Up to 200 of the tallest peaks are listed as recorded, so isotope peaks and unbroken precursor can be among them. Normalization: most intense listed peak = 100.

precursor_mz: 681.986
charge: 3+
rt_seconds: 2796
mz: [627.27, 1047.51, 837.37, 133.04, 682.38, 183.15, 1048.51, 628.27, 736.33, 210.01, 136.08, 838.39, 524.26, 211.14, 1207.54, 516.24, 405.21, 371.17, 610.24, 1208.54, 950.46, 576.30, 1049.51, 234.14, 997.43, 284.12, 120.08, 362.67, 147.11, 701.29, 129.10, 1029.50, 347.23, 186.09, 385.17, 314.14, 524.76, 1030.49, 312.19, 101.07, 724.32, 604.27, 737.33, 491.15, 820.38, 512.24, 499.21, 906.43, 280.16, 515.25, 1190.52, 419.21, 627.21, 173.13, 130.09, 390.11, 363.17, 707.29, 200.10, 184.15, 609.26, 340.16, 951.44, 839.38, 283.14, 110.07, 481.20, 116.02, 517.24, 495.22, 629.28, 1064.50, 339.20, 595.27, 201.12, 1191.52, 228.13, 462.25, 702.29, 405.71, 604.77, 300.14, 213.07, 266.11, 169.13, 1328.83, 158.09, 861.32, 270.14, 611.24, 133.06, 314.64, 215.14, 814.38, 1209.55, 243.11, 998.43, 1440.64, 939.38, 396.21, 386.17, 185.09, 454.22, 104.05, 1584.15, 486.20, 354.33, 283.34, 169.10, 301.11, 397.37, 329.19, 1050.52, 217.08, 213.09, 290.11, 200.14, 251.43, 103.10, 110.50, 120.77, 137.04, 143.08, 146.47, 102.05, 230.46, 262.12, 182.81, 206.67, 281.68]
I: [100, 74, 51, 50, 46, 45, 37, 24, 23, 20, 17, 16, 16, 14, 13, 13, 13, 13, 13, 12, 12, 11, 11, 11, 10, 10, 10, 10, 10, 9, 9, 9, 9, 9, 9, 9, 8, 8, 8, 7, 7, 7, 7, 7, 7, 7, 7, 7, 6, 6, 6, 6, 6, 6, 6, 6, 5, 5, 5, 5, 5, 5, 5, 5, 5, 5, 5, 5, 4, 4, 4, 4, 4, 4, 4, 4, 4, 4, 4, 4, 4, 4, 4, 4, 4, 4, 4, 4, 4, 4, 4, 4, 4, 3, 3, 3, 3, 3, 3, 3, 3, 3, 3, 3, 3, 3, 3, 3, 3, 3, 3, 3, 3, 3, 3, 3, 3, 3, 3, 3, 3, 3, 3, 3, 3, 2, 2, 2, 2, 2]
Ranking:
#1 DPATNQPIC[+57.0215]PLTC[+57.0215]NDLSK (prob. 98%)
Chemical formula: C84H138N24O31S2
Theoretical neutral mass: 2042.9401 Da
Intensity explained: 68%
From protein: Mucin-5AC-like (LOC116293413, A0A6P8HLS4)
Measured neutral mass: 2042.936 Da
Residues the ladder does not order: D1-P2
Peak assignments: imm Q (101.07) | y1-H2O (129.10) | y1-NH3 (130.09) | imm C(cam) (133.04) | y1 (147.11) | internal-PA (169.10) | internal-LS-CO (173.13) | internal-PI-CO (183.15) | internal-PI-CO iso1 (184.15) | a2 (185.09) | internal-LS (201.12) | internal-PI (211.14) | b2 (213.09) | internal-LT (215.14) | y2 (234.14) | internal-NQ (243.11) | b3-H2O (266.11) | internal-PAT (270.14) | b3 (284.12) | internal-PLT (312.19) | internal-QPI (339.20) | y3 (347.23) | internal-PIC[+57.0215] (371.17) | b4 (385.17) | b4 iso1 (386.17) | internal-C[+57.0215]ND (390.11) | y4 (462.25) | b5-H2O (481.20) | internal-TC[+57.0215]ND (491.15) | b5 (499.21) | internal-PATNQ (512.24) | y9-H2O(2+) (515.25) | y9(2+) (524.26) | y9(2+) iso1 (524.76) | y5 (576.30) | y10-H2O(2+) (595.27) | y10(2+) (604.27) | y10(2+) iso1 (604.77) | b6-H2O (609.26) | b6-NH3 (610.24) | b6-NH3 iso1 (611.24) | b6 (627.27) | b6 iso1 (628.27) | b6 iso2 (629.28) | internal-PLTC[+57.0215]ND (701.29) | internal-PLTC[+57.0215]ND iso1 (702.29) | b7-NH3 (707.29) | b7 (724.32) | y6 (736.33) | y6 iso1 (737.33) | b8-NH3 (820.38) | y7 (837.37) | y8 (950.46) | b9 (997.43) | b9 iso1 (998.43) | y9-H2O (1029.50) | y9-H2O iso1 (1030.49) | y9 (1047.51) | y9 iso1 (1048.51) | y9 iso2 (1049.51) | y9 iso3 (1050.52) | y10 (1207.54) | y10 iso1 (1208.54) | y10 iso2 (1209.55)

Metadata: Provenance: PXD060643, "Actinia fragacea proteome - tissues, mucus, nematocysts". Species of origin: Actinia fragacea. The sample: extract: SDT buffer protein extract, trypsin digest. The enzyme used for digestion was trypsin. These spectra were measured on Q Exactive HF.